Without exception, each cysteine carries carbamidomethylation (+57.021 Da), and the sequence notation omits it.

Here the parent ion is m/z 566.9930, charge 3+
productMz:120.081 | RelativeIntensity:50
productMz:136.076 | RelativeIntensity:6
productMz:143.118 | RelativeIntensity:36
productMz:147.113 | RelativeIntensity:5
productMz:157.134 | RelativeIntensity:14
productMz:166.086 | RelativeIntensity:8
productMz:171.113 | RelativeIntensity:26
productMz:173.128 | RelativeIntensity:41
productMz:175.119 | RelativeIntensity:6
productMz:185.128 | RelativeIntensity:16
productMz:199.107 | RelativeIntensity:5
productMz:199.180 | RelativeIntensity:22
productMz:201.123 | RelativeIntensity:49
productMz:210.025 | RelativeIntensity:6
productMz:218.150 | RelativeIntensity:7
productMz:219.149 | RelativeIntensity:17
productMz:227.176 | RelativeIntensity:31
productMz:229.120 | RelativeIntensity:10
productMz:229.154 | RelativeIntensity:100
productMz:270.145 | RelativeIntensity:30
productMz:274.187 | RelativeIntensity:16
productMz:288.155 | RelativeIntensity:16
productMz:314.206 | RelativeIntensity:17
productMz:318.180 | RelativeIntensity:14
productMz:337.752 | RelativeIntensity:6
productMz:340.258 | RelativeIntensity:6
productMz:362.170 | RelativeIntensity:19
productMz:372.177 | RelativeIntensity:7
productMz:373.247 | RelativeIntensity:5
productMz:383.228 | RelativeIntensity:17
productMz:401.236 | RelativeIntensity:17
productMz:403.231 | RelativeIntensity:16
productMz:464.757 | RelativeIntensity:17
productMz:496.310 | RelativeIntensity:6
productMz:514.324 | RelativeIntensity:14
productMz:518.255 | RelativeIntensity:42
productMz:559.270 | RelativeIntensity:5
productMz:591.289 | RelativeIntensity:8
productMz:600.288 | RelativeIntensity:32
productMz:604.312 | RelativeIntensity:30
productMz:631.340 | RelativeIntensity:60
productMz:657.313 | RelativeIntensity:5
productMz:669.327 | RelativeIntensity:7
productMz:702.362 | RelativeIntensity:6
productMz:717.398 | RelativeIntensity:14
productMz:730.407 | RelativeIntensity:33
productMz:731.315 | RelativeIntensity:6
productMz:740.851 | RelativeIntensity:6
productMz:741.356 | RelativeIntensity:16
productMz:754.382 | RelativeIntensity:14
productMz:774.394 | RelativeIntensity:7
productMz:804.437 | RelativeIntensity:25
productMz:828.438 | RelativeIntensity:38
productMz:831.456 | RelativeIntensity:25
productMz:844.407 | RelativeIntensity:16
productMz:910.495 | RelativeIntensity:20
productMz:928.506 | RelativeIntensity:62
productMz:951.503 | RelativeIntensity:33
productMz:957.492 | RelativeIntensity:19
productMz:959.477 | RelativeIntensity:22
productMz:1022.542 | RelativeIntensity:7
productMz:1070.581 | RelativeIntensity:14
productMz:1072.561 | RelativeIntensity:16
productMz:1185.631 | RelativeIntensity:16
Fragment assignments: a2 173.128; b2 201.123; y2 229.154; b3-H2O 270.145; b3 288.155; internal SLI 314.206; internal LII 340.258; internal PHH 372.177; a4 373.247; b4-H2O 383.228; b4 401.236; b5-H2O 496.310; b5 514.324; internal PHHVE 600.288; y7 828.438; y8 959.477; y9 1072.561; y10 1185.631
Candidate sequences:
1. LSSLIILMPHHVEPL (99%)
Calculated mass: 1697.9538 Da
Error: +2.0 ppm
Matched intensity: 35%
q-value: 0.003
Peptide ends: one end was not made by the enzyme
Stretches of unproven order: L1-S2, P9-E13, P14-L15

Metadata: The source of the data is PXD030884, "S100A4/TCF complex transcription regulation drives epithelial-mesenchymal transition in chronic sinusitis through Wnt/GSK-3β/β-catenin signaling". The analysed material came from Homo sapiens. The peptides come from proteins digested with trypsin. Fragmentation was carried out by HCD, with Q Exactive HF as the instrument.